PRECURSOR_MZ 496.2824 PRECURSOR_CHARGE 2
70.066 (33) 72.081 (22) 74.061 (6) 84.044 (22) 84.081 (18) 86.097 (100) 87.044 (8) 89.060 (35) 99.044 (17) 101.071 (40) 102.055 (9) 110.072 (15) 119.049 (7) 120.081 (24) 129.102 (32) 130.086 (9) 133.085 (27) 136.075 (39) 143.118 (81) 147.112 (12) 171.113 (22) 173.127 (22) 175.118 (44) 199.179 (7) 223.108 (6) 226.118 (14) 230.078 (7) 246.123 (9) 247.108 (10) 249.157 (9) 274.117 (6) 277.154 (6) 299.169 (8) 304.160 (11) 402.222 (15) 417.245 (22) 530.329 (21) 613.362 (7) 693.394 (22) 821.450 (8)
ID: GIQYLIER
Confidence in the match: near certain, 99%
Alternative assignments: none in contention
Calculated mass: 990.5498 Da
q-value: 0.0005
Stretches of unproven order: G1-I2
Ion assignments: 175.118 y1, 304.160 y2, 417.245 y3, 530.329 y4, 693.394 y5, 821.450 y6, 171.113 b2, 299.169 b3, 402.222 y6-H2O++, 143.118 a2, 249.157 YL-CO internal, 277.154 YL internal, 84.044 Imm-E-H2O, 86.097 Imm-L/I, 101.071 Imm-Q, 102.055 Imm-E, 136.075 Imm-Y

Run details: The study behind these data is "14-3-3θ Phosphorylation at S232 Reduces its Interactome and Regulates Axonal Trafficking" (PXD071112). The sample was prepared from Mus musculus. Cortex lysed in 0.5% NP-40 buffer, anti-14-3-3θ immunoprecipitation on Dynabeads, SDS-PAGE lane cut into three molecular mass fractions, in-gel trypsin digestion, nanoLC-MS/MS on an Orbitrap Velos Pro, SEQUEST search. The sample was digested using trypsin. Run on LTQ Orbitrap Velos, fragmented with HCD.